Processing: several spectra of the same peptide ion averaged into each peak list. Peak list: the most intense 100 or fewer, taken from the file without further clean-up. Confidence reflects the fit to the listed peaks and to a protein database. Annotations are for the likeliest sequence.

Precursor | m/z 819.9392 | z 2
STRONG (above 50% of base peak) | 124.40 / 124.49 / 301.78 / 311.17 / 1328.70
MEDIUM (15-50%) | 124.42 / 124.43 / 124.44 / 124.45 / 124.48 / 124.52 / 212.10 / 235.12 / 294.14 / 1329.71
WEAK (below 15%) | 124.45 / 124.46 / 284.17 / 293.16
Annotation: 212.10 b2; 284.17 y2; 293.16 b3-18; 294.14 b3-17; 311.17 b3; 1328.70 y12; 1329.71 y12 13C
Proposed sequence: NPVPHAHVVTTTTHK (prob. 60%)

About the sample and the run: Sample organism: Escherichia coli. MS/MS fragmentation: HCD.